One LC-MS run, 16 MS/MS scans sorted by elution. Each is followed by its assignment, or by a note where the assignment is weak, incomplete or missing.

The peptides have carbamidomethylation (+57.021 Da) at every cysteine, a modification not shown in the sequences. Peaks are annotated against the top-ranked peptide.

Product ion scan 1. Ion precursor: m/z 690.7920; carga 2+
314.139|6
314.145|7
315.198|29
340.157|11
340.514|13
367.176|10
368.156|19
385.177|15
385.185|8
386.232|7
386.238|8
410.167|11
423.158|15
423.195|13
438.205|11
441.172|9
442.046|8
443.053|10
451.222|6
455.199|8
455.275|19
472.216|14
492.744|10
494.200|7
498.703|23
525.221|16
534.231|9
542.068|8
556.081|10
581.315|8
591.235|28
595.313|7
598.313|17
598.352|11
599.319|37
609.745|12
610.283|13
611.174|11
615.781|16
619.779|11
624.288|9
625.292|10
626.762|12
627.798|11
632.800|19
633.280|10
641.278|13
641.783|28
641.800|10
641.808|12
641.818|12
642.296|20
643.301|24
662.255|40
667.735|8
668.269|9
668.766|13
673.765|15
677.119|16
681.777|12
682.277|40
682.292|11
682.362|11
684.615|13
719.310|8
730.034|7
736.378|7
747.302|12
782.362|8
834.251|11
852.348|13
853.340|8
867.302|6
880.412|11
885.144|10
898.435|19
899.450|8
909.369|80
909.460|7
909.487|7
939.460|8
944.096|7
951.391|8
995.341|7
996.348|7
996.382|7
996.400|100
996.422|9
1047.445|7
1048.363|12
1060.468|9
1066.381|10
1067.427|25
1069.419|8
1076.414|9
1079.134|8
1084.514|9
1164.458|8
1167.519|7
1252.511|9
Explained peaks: 315.198 y_3 +PAK, 386.238 y_4 +A, 598.313 y_6 +PD, 852.348 y_8 +SS[+79.9663], 909.369 y_9 +G, 996.400 y_10 +S, 498.703 y_10²⁺, 1067.427 y_11 +A, 591.235 y_12²⁺ +N, 1252.511 y_13 +A, 626.762 y_13²⁺, 314.145 b_4, 385.185 b_5 +A, 472.216 b_6 +S, 995.341 b_11, 1066.381 b_12 +A, 747.302 y_7-H2O, 525.221 y_11-H2O²⁺, 1164.458 y_12-NH3, 367.176 b_5-H2O, 368.156 b_5-NH3, 1048.363 b_12-H2O, 641.808 precursor-H3PO4²⁺, 681.777 precursor-H2O²⁺, 682.277 precursor-NH3²⁺, 996.348 b_11 isotope
Interpretation: GAANASGSS[+79.9663]PDAPAK [90%]; else GAANASGS[+79.9663]SPDAPAK [10%]
Molecular formula: C52H86N17O25P | Monoisotopic mass: 1379.5718 Da

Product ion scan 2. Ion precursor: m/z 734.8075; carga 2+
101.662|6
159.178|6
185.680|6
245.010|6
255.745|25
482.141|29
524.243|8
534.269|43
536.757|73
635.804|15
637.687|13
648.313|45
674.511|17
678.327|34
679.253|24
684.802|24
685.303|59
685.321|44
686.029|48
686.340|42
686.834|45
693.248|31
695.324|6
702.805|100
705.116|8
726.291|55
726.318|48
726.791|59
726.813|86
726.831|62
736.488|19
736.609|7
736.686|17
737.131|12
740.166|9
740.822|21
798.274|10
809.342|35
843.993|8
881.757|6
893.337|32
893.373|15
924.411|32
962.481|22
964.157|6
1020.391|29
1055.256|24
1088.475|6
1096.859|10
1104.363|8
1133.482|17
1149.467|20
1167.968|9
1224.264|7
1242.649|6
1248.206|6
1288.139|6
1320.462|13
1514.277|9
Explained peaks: 693.248 y_4, 1149.467 y_8, 534.269 b_5, 648.313 b_6 +N, 702.805 precursor-CH4SO²⁺, 726.291 precursor-NH3²⁺, 726.791 precursor-NH3²⁺ isotope
Interpretation: [-17.0265]-QAHLTNQY[+79.9663]M[+15.9949]QR [90%]
Molecular formula: C58H90N19O22PS | Monoisotopic mass: 1467.5966 Da

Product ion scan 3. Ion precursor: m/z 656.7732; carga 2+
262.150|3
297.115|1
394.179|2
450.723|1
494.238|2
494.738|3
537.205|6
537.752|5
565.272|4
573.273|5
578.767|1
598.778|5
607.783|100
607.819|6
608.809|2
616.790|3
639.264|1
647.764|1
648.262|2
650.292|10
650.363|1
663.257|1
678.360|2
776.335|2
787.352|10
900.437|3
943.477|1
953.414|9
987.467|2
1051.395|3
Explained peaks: 639.264 y_5, 776.335 y_6 +H, 537.205 b_4, 787.352 b_6 +HL, 394.179 b_6²⁺, 1051.395 b_8 +S[+79.9663]P, 678.360 y_6-H3PO4, 953.414 b_8-H3PO4, 607.783 precursor-H3PO4²⁺, 647.764 precursor-H2O²⁺, 648.262 precursor-NH3²⁺
Interpretation: Y[+79.9663]VPPHLS[+79.9663]PDK [90%]
Molecular formula: C54H83N13O21P2 | Monoisotopic mass: 1311.5302 Da

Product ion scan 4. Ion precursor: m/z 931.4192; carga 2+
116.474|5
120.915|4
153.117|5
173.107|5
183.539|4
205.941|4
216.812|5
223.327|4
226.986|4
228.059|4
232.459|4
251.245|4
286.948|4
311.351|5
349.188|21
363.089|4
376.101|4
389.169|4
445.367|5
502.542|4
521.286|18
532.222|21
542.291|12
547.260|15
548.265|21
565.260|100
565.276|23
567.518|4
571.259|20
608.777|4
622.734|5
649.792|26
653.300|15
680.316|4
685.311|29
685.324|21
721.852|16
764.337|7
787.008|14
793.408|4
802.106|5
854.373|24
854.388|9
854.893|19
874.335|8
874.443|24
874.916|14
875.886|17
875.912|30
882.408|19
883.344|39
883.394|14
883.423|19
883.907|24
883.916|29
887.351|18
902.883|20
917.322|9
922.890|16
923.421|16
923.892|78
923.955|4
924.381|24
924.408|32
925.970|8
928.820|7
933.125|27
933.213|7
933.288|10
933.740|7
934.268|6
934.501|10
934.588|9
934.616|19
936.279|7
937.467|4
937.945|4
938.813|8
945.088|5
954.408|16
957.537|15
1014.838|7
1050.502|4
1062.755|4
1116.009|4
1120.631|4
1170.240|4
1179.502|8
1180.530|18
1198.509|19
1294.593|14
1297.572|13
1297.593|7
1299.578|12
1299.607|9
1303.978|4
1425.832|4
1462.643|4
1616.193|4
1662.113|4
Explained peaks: 1297.572 y_10, 854.373 y_14²⁺, 349.188 b_4, 565.260 b_6 +TD, 882.408 b_9 +PYG, 547.260 b_6-H2O, 922.890 precursor-NH3²⁺
Interpretation: GPPPTDPYGRPPPY[+79.9663]DR [45%]; else GPPPTDPY[+79.9663]GRPPPYDR [35%]

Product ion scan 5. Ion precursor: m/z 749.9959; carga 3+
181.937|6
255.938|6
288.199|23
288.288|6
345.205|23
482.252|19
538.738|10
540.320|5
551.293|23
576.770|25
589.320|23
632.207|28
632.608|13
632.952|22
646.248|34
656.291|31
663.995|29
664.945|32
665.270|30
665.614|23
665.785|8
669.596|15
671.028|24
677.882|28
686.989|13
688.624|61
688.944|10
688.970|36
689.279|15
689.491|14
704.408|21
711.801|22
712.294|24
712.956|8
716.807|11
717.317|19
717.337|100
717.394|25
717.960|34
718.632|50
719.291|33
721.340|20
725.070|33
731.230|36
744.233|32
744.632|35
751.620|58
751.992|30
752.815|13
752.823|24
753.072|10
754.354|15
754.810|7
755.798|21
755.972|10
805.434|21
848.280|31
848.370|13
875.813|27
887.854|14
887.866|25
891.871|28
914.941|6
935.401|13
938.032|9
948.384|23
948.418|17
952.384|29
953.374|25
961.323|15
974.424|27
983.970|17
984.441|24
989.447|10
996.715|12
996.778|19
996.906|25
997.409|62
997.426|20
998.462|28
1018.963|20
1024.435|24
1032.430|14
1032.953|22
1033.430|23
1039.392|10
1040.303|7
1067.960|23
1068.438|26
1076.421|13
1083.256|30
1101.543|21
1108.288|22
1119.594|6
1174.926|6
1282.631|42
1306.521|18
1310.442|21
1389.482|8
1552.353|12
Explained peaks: 948.384 y_16²⁺, 996.906 y_17²⁺ +P, 664.945 y_17³⁺, 1032.430 y_18²⁺ +A, 688.624 y_18³⁺, 1067.960 y_19²⁺ +A, 482.252 b_5, 1119.594 b_11, 887.866 b_16²⁺, 952.384 b_17²⁺ +E, 1018.963 y_19-H3PO4²⁺, 551.293 b_11-H2O²⁺, 717.337 precursor-H3PO4³⁺
Interpretation: IAAPELHKGDSDS[+79.9663]EEDEPTK [40%]; else IAAPELHKGDS[+79.9663]DSEEDEPTK [35%]; else IAAPELHKGDSDSEEDEPT[+79.9663]K [15%]

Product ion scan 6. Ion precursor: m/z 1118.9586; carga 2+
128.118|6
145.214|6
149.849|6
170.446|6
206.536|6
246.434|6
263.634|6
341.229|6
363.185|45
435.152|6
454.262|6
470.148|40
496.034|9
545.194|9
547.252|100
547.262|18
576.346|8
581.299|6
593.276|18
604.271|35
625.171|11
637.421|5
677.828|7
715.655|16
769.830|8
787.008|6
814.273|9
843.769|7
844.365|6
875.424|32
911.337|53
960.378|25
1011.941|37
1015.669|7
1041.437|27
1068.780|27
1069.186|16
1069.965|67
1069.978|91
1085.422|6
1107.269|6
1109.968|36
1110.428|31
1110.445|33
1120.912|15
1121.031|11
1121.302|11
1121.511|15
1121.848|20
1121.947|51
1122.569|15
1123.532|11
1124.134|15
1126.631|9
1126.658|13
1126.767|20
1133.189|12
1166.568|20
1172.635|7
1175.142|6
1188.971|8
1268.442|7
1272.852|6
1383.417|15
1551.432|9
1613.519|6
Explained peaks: 363.185 y_3 +SEK, 593.276 y_5 +TE, 547.252 b_6, 604.271 b_7 +G, 1069.978 precursor-H3PO4²⁺, 1109.968 precursor-H2O²⁺, 1110.445 precursor-NH3²⁺
Interpretation: TGGPAYGPSSDVSTAS[+79.9663]ETESEK [20%]; else TGGPAYGPSSDVS[+79.9663]TASETESEK [15%]; else TGGPAYGPSSDVST[+79.9663]ASETESEK [10%]

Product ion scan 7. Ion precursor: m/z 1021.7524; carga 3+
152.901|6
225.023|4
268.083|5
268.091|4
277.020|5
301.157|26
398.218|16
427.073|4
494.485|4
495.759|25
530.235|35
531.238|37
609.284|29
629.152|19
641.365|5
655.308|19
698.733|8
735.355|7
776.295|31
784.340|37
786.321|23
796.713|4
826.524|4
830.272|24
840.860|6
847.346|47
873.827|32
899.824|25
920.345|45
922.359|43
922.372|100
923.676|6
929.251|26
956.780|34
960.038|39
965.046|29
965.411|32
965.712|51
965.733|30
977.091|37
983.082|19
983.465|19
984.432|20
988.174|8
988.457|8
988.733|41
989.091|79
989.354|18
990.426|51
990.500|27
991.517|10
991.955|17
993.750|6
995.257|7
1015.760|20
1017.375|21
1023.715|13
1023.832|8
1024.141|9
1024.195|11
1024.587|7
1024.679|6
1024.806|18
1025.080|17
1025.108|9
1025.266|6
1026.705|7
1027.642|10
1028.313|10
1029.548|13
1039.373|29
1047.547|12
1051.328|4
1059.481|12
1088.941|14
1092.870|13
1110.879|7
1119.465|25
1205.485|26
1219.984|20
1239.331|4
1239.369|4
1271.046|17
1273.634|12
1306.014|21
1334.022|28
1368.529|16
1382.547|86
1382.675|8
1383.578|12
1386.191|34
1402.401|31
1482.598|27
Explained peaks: 398.218 y_3 +HNK, 990.500 y_9, 495.759 y_9²⁺, 784.340 y_14²⁺, 1205.485 y_22²⁺, 1334.022 y_25²⁺ +GAE, 1382.547 y_26²⁺ +P, 965.046 y_27³⁺ +E, 1482.598 y_28²⁺ +A, 988.733 y_28³⁺, 609.284 y_5-NH3, 1382.675 y_13-H3PO4, 735.355 y_14-H3PO4²⁺, 989.091 precursor-H3PO4³⁺, 1015.760 precursor-H2O³⁺
Interpretation: VAEPGAEATS[+79.9663]STGEESGS[+79.9663]EHPPAVPMHNK [20%]; else VAEPGAEATSS[+79.9663]TGEESGS[+79.9663]EHPPAVPMHNK [20%]; else VAEPGAEAT[+79.9663]SSTGEESGS[+79.9663]EHPPAVPMHNK [15%]; else VAEPGAEATSST[+79.9663]GEESGS[+79.9663]EHPPAVPMHNK [10%]

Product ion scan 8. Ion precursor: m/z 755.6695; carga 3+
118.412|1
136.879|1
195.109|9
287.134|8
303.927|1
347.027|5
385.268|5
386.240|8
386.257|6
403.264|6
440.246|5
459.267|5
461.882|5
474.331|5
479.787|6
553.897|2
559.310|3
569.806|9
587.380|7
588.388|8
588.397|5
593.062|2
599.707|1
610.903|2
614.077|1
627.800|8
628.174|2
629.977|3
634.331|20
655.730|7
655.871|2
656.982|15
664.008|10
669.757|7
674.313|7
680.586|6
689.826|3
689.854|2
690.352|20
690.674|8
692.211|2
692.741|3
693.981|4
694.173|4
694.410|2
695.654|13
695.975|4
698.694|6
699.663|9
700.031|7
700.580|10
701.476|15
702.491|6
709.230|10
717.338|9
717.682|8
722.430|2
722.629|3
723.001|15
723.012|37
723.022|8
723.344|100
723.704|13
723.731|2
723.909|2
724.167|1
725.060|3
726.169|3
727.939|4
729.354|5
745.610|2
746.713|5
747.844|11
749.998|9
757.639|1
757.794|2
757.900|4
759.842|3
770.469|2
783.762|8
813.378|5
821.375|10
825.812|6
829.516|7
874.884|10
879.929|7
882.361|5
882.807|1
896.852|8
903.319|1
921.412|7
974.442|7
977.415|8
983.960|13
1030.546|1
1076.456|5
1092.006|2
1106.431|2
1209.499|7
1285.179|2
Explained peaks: 403.264 y_3 +QKK, 587.380 y_5 +LA, 829.516 y_7 +EI, 479.787 y_8²⁺ +E, 627.800 y_10²⁺ +S[+79.9663]E, 882.361 b_7, 386.240 y_3-NH3, 747.844 y_12-NH3²⁺, 879.929 y_15-H3PO4²⁺, 983.960 y_16-H2O²⁺, 440.246 b_4-H3PO4, 669.757 b_11-H3PO4²⁺, 723.012 precursor-H3PO4³⁺, 749.998 precursor-NH3³⁺
Interpretation: S[+79.9663]LKESEQES[+79.9663]EEEILAQKK [75%]; else SLKES[+79.9663]EQES[+79.9663]EEEILAQKK [15%]

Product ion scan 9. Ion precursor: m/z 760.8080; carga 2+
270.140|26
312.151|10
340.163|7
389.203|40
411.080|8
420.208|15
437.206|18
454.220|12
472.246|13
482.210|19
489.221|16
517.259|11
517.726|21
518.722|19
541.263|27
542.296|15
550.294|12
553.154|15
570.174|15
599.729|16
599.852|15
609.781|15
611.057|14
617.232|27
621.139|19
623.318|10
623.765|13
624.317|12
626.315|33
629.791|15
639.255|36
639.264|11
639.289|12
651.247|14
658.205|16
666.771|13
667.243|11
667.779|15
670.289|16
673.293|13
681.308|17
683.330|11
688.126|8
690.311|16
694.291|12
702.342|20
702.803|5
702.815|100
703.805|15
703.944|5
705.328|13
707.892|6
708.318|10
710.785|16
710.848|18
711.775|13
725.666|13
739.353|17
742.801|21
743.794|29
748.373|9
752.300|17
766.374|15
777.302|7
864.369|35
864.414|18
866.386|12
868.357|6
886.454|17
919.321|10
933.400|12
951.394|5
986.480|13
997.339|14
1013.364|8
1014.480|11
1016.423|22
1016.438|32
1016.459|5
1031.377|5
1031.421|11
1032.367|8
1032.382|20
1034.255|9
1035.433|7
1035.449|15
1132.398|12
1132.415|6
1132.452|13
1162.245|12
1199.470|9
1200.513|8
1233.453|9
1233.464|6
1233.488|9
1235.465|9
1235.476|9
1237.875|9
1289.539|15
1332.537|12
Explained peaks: 437.206 y_3 +MMR, 639.255 y_5 +SD, 864.369 y_7 +PQ, 1031.377 y_8 +S[+79.9663], 1132.415 y_9 +T, 1233.464 y_10 +T, 617.232 y_10²⁺, 1332.537 y_11 +V, 666.771 y_11²⁺, 389.203 b_4, 933.400 y_8-H3PO4, 1013.364 y_8-H2O, 517.726 y_9-H3PO4²⁺, 270.140 b_3-H2O, 472.246 b_5-H2O, 951.394 b_9-H2O, 752.300 precursor-NH3²⁺
Interpretation: TSVTTS[+79.9663]PQSDMMR [98%]
Molecular formula: C56H98N17O26PS2 | Monoisotopic mass: 1519.6048 Da

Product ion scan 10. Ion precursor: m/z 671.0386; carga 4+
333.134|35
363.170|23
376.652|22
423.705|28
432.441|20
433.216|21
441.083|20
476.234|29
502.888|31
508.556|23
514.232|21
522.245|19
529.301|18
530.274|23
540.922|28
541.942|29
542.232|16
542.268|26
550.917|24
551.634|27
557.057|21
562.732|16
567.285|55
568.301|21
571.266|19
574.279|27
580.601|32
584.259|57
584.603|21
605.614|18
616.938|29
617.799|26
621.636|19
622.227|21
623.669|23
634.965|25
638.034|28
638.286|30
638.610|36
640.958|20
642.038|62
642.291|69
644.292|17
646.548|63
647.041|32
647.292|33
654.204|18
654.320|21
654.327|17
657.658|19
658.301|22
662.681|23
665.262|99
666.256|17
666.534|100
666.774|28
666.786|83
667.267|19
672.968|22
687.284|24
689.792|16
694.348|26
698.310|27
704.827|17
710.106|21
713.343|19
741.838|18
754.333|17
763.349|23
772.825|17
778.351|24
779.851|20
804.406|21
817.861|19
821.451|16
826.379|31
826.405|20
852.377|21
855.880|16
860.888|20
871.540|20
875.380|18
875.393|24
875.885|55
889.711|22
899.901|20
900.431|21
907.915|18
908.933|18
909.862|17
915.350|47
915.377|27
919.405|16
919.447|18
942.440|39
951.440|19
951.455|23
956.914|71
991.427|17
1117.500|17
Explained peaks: 665.262 y_5, 333.134 y_5²⁺, 376.652 y_6²⁺ +S, 915.350 y_7 +Y, 550.917 y_13³⁺, 687.284 y_16³⁺ +LES[+79.9663], 514.232 b_12³⁺, 672.968 b_16³⁺, 567.285 y_5-H3PO4, 654.320 y_6-H3PO4, 522.245 y_9-H3PO4²⁺, 423.705 b_7-H2O²⁺, 698.310 b_11-NH3²⁺, 875.380 b_14-NH3²⁺, 956.914 b_15-NH3²⁺, 646.548 precursor-H3PO4⁴⁺, 666.534 precursor-H2O⁴⁺, 666.786 precursor-NH3⁴⁺
Interpretation: QQDLHLES[+79.9663]PQRQPEYSPES[+79.9663]PR [60%]; else QQDLHLESPQRQPEY[+79.9663]SPES[+79.9663]PR [5%]

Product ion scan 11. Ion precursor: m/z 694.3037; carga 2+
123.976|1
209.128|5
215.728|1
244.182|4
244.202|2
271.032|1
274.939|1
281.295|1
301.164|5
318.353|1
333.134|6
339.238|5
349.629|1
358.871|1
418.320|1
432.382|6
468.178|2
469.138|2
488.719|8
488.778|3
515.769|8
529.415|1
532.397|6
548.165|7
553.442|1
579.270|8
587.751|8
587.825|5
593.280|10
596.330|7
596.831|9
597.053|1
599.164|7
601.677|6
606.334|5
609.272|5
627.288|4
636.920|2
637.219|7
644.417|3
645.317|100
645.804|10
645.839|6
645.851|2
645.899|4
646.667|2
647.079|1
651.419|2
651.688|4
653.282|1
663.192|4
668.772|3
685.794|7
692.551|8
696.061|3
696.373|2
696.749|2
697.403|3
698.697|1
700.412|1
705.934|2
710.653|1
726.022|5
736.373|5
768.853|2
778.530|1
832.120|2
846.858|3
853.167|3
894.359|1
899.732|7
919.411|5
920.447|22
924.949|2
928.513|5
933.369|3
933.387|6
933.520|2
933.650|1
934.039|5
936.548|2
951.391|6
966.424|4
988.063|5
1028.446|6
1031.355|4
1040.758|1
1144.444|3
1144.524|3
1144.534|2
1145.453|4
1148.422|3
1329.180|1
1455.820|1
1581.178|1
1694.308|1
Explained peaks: 920.447 y_8, 587.751 y_10²⁺ +SS[+79.9663], 301.164 b_3 +RGS, 1031.355 b_9, 1144.444 b_10 +I, 339.238 y_3-H2O, 933.387 b_9-H3PO4, 645.317 precursor-H3PO4²⁺, 685.794 precursor-NH3²⁺
Interpretation: RGSS[+79.9663]PGS[+79.9663]LEIPK [85%]
Molecular formula: C52H92N16O24P2 | Monoisotopic mass: 1386.5946 Da

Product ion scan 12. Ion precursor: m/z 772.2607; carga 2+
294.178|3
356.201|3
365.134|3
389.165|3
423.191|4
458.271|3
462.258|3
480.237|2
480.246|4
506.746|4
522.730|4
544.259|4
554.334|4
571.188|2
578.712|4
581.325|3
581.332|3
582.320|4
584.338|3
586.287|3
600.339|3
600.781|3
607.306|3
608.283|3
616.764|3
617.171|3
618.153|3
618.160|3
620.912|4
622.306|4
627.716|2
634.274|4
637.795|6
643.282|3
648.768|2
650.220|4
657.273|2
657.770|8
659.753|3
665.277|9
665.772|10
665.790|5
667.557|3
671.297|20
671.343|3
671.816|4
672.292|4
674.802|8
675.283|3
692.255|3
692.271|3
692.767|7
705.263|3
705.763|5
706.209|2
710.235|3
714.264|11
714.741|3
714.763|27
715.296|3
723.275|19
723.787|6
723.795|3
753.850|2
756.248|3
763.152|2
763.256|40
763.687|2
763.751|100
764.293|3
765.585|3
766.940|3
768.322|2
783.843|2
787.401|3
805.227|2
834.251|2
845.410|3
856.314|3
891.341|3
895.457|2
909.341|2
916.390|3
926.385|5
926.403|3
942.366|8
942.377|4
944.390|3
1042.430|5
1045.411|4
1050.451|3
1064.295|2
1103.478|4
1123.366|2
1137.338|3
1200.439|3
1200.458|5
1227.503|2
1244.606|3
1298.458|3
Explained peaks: 294.178 y_2 +FK, 480.246 y_4 +DA, 909.341 y_7 +S[+79.9663]FD, 1064.295 b_8, 891.341 y_7-H2O, 926.385 y_8-H3PO4, 617.171 b_5-H2O, 618.153 b_5-NH3, 650.220 b_11-H3PO4²⁺, 723.275 precursor-H3PO4²⁺, 763.256 precursor-H2O²⁺, 763.751 precursor-NH3²⁺
Interpretation: QHS[+79.9663]SDS[+79.9663]FDDAFK [60%]; else QHSS[+79.9663]DS[+79.9663]FDDAFK [30%]

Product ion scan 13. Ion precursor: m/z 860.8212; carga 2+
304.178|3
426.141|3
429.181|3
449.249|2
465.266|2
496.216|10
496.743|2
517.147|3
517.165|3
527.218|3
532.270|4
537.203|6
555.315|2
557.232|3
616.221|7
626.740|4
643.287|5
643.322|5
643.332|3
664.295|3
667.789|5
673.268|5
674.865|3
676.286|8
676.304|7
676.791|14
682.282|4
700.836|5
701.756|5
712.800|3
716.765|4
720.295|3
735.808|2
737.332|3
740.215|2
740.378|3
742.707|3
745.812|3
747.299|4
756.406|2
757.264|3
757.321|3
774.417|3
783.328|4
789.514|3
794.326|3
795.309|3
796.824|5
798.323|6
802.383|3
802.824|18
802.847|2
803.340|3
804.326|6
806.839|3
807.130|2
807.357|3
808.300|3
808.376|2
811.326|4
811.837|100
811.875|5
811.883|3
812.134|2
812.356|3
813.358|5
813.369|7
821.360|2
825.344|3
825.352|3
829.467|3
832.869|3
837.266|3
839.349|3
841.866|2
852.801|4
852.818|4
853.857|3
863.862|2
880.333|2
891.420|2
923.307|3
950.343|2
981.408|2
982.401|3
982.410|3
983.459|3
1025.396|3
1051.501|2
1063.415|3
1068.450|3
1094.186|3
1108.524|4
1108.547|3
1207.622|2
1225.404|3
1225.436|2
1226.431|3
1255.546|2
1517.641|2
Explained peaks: 496.216 y_4, 643.287 y_5 +F, 981.408 y_8 +NSH, 1068.450 y_9 +S, 676.286 y_11²⁺ +PW, 740.215 b_6, 1225.436 b_10, 667.789 y_11-NH3²⁺, 923.307 b_8-H2O, 745.812 b_13-H3PO4²⁺, 811.837 precursor-H3PO4²⁺
Interpretation: S[+79.9663]SDPWSNSHFPHEN [65%]; else SS[+79.9663]DPWSNSHFPHEN [25%]

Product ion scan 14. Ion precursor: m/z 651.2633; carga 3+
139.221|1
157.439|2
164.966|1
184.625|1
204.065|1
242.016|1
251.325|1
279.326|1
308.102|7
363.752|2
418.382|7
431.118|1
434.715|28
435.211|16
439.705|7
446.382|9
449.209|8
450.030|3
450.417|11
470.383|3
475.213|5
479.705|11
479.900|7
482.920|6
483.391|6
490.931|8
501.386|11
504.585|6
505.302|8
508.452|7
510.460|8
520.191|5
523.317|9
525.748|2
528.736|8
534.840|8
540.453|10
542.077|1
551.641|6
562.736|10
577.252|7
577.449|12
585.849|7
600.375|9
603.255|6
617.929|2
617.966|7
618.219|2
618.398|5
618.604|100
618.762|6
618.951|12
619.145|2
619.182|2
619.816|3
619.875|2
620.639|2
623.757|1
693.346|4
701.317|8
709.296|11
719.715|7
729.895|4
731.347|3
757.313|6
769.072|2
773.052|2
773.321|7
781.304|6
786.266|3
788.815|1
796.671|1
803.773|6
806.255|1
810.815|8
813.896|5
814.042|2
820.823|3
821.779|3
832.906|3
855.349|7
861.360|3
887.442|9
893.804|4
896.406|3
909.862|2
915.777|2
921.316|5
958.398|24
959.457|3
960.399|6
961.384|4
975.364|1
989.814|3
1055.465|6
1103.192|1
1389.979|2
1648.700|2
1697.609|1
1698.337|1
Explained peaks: 701.317 y_5, 861.360 y_6 +C, 958.398 y_7 +P, 479.705 y_7²⁺, 1055.465 y_8 +P, 562.736 y_9-H3PO4²⁺, 909.862 y_14-H2O²⁺, 896.406 b_8-H3PO4, 577.252 b_10-H3PO4²⁺, 618.604 precursor-H3PO4³⁺, 520.191 PCFD internal
Interpretation: DERETVS[+79.9663]PPCFDEYK [90%]
Molecular formula: C80H119N20O33PS | Monoisotopic mass: 1950.7707 Da

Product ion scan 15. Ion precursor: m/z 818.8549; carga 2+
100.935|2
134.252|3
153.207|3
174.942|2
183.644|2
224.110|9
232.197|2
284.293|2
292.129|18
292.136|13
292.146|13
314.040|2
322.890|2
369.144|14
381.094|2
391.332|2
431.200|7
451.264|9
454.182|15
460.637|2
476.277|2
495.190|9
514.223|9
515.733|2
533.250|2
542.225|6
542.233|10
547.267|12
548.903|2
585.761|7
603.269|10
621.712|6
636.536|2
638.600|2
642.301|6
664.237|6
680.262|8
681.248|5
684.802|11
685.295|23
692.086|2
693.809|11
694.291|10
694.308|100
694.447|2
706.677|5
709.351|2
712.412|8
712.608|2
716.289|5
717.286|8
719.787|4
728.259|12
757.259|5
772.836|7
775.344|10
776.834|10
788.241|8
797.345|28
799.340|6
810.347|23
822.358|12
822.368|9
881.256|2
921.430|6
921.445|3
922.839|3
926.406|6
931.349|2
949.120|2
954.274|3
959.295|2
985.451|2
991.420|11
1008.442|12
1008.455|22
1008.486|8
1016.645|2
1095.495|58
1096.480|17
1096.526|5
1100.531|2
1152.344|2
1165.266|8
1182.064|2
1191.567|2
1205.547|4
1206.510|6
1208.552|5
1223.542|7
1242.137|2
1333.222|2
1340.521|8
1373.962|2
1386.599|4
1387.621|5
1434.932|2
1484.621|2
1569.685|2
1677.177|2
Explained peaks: 451.264 y_3 +LYR, 694.291 y_4 +Y[+79.9663], 822.358 y_5 +Q, 921.430 y_6 +V, 1008.455 y_7 +S, 1095.495 y_8 +S, 1223.542 y_9 +Q, 1386.599 y_10 +Y, 693.809 y_10²⁺, 775.344 y_11²⁺ +Y, 542.225 b_4, 716.289 b_6 +SS, 991.420 y_7-NH3, 1205.547 y_9-H2O, 1206.510 y_9-NH3, 603.269 y_9-H2O²⁺, 684.802 y_10-H2O²⁺, 685.295 y_10-NH3²⁺, 797.345 b_7-H2O, 926.406 b_8-NH3, 810.347 precursor-NH3²⁺
Interpretation: SYYQSSVQY[+79.9663]LYR [95%]
Molecular formula: C72H102N17O25P | Monoisotopic mass: 1635.6970 Da

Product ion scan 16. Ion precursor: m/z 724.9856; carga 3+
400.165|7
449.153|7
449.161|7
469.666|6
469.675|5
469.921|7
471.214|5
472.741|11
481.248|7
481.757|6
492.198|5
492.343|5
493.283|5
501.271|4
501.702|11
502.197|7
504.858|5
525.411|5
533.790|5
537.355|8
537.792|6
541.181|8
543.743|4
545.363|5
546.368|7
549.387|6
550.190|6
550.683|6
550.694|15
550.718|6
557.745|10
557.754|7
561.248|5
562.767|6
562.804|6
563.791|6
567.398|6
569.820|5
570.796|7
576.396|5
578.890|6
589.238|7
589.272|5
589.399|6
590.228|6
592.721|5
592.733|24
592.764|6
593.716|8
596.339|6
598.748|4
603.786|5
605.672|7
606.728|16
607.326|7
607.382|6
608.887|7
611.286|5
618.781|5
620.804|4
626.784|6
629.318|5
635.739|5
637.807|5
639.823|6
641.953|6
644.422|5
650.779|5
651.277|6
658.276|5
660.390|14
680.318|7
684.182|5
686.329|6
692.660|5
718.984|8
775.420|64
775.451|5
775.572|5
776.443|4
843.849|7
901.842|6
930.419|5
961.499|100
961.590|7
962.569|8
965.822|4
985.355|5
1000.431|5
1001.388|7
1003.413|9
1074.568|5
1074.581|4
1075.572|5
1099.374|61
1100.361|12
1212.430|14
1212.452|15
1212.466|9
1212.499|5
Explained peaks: 545.363 y_5, 660.390 y_6 +D, 775.420 y_7 +D, 961.499 y_8 +W, 481.248 y_8²⁺, 1074.581 y_9 +I, 537.792 y_9²⁺, 449.161 b_8²⁺, 1099.374 b_10 +SD, 550.190 b_10²⁺, 1212.452 b_11 +I, 606.728 b_11²⁺, 472.741 y_8-NH3²⁺, 1000.431 y_18-NH3²⁺, 400.165 b_8-H3PO4²⁺, 1001.388 b_10-H3PO4, 541.181 b_10-H2O²⁺, 557.745 b_11-H3PO4²⁺, 650.779 b_12-H3PO4²⁺, 718.984 precursor-H2O³⁺, 651.277 b_12-H3PO4²⁺ isotope
Interpretation: RGTGQS[+79.9663]DDSDIWDDTALIK [65%]; else RGT[+79.9663]GQSDDSDIWDDTALIK [15%]; else RGTGQSDDS[+79.9663]DIWDDTALIK [10%]

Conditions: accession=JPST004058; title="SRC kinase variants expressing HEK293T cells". Organism: Homo sapiens. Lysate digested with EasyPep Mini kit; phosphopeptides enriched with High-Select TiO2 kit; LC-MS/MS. Conditions of this sample: strain: HEK293T; material: cell lysate; extract: TiO2 phosphopeptide enrichment. The digesting enzyme was trypsin.